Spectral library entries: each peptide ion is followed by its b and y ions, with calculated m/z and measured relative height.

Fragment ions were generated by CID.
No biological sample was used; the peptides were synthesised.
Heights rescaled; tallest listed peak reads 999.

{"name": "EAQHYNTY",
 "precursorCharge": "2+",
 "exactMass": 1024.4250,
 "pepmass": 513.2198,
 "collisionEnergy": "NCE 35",
 "peakList": {"844.358": [999, "b7"], "825.353": [60, "y6"], "743.311": [490, "b6"], "697.294": [60, "y5"], "629.268": [90, "b5"], "560.235": [40, "y4"], "466.204": [60, "b4"], "448.698": [80, "y7^2"], "422.683": [509, "b7^2"], "397.172": [60, "y3"], "372.159": [10, "b6^2"], "329.146": [20, "b3"], "283.129": [529, "y2"], "201.087": [20, "b2"], "182.081": [609, "y1"]}}

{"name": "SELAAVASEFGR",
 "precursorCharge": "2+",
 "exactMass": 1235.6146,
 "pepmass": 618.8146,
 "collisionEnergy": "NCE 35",
 "peakList": {"1062.510": [50, "b11"], "1020.547": [80, "y10"], "1005.489": [120, "b10"], "907.463": [180, "y9"], "858.420": [140, "b9"], "836.426": [350, "y8"], "765.389": [500, "y7"], "729.378": [170, "b8"], "666.321": [999, "y6"], "642.346": [320, "b7"], "595.283": [639, "y5"], "575.299": [10, "y11^2"], "571.309": [500, "b6"], "510.777": [150, "y10^2"], "508.251": [280, "y4"], "472.240": [240, "b5"], "454.235": [220, "y9^2"], "401.203": [120, "b4"], "383.198": [50, "y7^2"], "379.209": [270, "y3"], "330.166": [120, "b3"], "232.140": [90, "y2"], "217.082": [70, "b2"]}}

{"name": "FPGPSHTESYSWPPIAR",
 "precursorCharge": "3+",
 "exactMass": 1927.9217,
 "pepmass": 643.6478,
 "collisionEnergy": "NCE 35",
 "peakList": {"1376.591": [80, "b12"], "1205.595": [190, "y10"], "1190.511": [60, "b11"], "1103.479": [40, "b10"], "1076.552": [140, "y9"], "989.520": [200, "y8"], "940.416": [30, "b9"], "891.434": [10, "y16^2"], "853.384": [50, "b8"], "842.394": [60, "b15^2"], "826.457": [200, "y7"], "814.397": [50, "y14^2"], "739.425": [130, "y6"], "737.325": [50, "b13^2"], "724.341": [40, "b7"], "722.354": [20, "y12^2"], "688.799": [330, "b12^2"], "653.825": [30, "y11^2"], "623.294": [60, "b6"], "603.301": [140, "y10^2"], "595.759": [130, "b11^2"], "553.346": [999, "y5"], "552.243": [70, "b10^2"], "538.780": [110, "y9^2"], "495.264": [20, "y8^2"], "486.235": [80, "b5"], "470.712": [40, "b9^2"], "456.293": [170, "y4"], "427.196": [50, "b8^2"], "413.732": [20, "y7^2"], "399.203": [80, "b4"], "370.216": [50, "y6^2"], "359.240": [30, "y3"], "302.150": [40, "b3"], "277.176": [200, "y5^2"], "246.156": [20, "y2"], "245.128": [70, "b2"], "228.650": [20, "y4^2"]}}

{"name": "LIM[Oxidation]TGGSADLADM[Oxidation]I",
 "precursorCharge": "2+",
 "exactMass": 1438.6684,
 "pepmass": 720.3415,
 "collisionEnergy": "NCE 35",
 "peakList": {"1213.508": [58, "y12"], "1066.472": [116, "y11"], "975.482": [217, "b10"], "965.424": [101, "y10"], "908.403": [87, "y9"], "862.398": [188, "b9"], "851.382": [87, "y8"], "764.349": [116, "y7"], "747.371": [159, "b8"], "693.312": [348, "y6"], "676.333": [999, "b7"], "589.301": [116, "b6"], "578.285": [159, "y5"], "532.280": [72, "b5"], "475.258": [58, "b4"], "465.201": [159, "y4"], "374.211": [116, "b3"], "227.175": [29, "b2"]}}

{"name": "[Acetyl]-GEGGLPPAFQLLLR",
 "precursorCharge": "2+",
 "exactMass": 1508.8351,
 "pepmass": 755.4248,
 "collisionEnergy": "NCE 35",
 "peakList": {"1335.731": [30, "b13"], "1222.647": [10, "b12"], "1109.563": [10, "b11"], "1054.641": [999, "y9"], "957.588": [30, "y8"], "789.498": [20, "y6"], "721.352": [10, "b8"], "705.909": [10, "y13^2"], "642.430": [30, "y5"], "641.388": [30, "y12^2"], "584.366": [30, "y10^2"], "527.824": [559, "y9^2"], "514.371": [20, "y4"], "479.298": [10, "y8^2"], "456.209": [230, "b5"], "343.125": [340, "b4"], "288.203": [10, "y2"], "286.103": [150, "b3"], "229.082": [40, "b2"]}}

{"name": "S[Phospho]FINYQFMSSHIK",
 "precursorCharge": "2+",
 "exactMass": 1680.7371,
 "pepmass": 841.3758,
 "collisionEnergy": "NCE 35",
 "peakList": {"1535.639": [130, "b12"], "1422.555": [70, "b11"], "1367.678": [20, "y11"], "1254.594": [999, "y10"], "1198.464": [10, "b9"], "1140.551": [559, "y9"], "980.391": [30, "b7"], "977.487": [699, "y8"], "849.429": [569, "y7"], "833.323": [90, "b6"], "768.323": [30, "b12^2"], "757.877": [420, "y12^2"], "711.781": [90, "b11^2"], "705.264": [410, "b5"], "702.360": [559, "y6"], "684.342": [909, "y11^2"], "627.800": [569, "y10^2"], "571.320": [529, "y5"], "570.779": [40, "y9^2"], "542.201": [90, "b4"], "489.247": [10, "y8^2"], "484.288": [260, "y4"], "428.158": [310, "b3"], "425.218": [50, "y7^2"], "397.256": [110, "y3"], "351.684": [20, "y6^2"], "315.074": [20, "b2"], "260.197": [40, "y2"]}}

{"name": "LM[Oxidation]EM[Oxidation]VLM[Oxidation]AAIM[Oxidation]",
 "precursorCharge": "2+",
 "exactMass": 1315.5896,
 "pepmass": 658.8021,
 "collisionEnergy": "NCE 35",
 "peakList": {"1151.551": [999, "b10"], "1056.477": [10, "y9"], "1038.467": [919, "b9"], "967.430": [320, "b8"], "927.435": [30, "y8"], "896.393": [420, "b7"], "780.399": [70, "y7"], "749.357": [480, "b6"], "681.331": [320, "y6"], "636.273": [679, "b5"], "568.247": [519, "y5"], "537.205": [100, "b4"], "421.212": [280, "y4"], "390.169": [20, "b3"], "350.174": [150, "y3"], "279.137": [390, "y2"]}}

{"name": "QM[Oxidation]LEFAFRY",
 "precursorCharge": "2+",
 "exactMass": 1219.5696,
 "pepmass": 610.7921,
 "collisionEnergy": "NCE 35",
 "peakList": {"1039.503": [53, "b8"], "945.483": [263, "y7"], "832.399": [315, "y6"], "703.356": [894, "y5"], "556.288": [999, "y4"], "520.255": [315, "b8^2"], "485.251": [579, "y3"], "473.245": [105, "y7^2"], "338.182": [473, "y2"], "276.101": [53, "b2"]}}

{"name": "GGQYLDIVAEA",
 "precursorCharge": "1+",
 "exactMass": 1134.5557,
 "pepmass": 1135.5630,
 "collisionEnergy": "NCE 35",
 "peakList": {"1046.515": [999, "b10"], "917.473": [529, "b9"], "893.461": [30, "y8"], "846.436": [410, "b8"], "747.367": [220, "b7"], "730.398": [50, "y7"], "634.283": [40, "b6"], "519.256": [20, "b5"], "502.287": [20, "y5"]}}

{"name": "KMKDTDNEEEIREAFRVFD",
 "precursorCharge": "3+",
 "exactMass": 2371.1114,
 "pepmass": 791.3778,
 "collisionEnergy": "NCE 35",
 "peakList": {"1220.510": [70, "b10"], "1152.616": [10, "y9"], "1122.516": [669, "y18^2"], "1091.467": [20, "b9"], "1056.995": [759, "y17^2"], "1039.532": [20, "y8"], "996.976": [10, "b16^2"], "992.948": [999, "y16^2"], "962.425": [50, "b8"], "935.434": [809, "y15^2"], "918.925": [20, "b15^2"], "884.910": [90, "y14^2"], "883.431": [50, "y7"], "845.391": [30, "b14^2"], "833.382": [20, "b7"], "827.397": [669, "y13^2"], "809.872": [20, "b13^2"], "770.376": [90, "y12^2"], "754.388": [70, "y6"], "745.351": [50, "b12^2"], "719.339": [130, "b6"], "705.854": [240, "y11^2"], "683.351": [40, "y5"], "667.301": [50, "b11^2"], "641.333": [70, "y10^2"], "610.759": [20, "b10^2"], "604.312": [20, "b5"], "576.812": [420, "y9^2"], "536.283": [20, "y4"], "520.270": [20, "y8^2"], "503.265": [20, "b4"], "417.195": [20, "b7^2"], "388.238": [30, "b3"], "260.143": [30, "b2"]}}